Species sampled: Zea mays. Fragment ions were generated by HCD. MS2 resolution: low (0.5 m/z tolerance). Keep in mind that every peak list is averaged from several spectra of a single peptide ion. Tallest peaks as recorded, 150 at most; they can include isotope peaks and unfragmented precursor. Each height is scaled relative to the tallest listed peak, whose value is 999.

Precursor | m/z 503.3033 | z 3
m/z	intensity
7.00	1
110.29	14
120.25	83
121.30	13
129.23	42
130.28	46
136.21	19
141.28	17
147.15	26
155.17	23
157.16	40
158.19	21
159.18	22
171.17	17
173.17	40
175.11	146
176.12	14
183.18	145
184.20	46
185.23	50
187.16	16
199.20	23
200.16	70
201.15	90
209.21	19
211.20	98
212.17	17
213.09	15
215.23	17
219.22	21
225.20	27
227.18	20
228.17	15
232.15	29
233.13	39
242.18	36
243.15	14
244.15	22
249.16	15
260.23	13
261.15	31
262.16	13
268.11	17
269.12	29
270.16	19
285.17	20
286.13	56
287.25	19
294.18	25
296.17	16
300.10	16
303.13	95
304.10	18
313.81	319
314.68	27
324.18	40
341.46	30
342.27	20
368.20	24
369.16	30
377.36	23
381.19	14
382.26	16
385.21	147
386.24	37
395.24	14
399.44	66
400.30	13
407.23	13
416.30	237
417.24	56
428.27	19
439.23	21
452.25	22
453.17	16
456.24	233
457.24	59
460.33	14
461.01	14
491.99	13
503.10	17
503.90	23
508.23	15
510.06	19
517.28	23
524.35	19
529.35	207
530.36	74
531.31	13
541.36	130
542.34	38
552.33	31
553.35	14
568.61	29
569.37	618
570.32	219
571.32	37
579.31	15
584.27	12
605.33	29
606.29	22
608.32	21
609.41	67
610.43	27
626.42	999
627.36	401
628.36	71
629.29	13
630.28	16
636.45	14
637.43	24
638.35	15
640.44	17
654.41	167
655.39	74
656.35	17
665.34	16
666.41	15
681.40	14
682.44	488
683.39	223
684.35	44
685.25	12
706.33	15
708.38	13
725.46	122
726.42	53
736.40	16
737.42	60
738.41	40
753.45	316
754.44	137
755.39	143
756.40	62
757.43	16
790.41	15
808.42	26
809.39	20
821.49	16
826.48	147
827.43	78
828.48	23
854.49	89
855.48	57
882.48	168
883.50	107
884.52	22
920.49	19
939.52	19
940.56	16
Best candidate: RLDALLAEPLLQR [very high, 99%]
Mods: none
Chemical formula: C67H118N20O19
Order not fixed by the main ion series: R1-D3
Fragment assignments:
  175.11 y1
  303.13 y2
  416.30 y3
  529.35 y4
  626.42 y5
  313.81 y5++
  755.39 y6
  826.48 y7
  385.21 b3
  456.24 b4
  569.37 b5
  682.44 b6
  753.45 b7
  377.36 b7++
  882.48 b8
  286.13 y2-NH3
  609.41 y5-NH3
  439.23 b4-NH3
  552.33 b5-NH3
  242.18 a2
  541.36 a5
  386.24 b3 isotope
  417.24 y3 isotope
  457.24 b4 isotope
  530.36 y4 isotope
  553.35 b5-NH3 isotope
  570.32 b5 isotope
  610.43 y5-NH3 isotope
  627.36 y5 isotope
  683.39 b6 isotope
  754.44 b7 isotope
  756.40 y6 isotope
  827.43 y7 isotope
  883.50 b8 isotope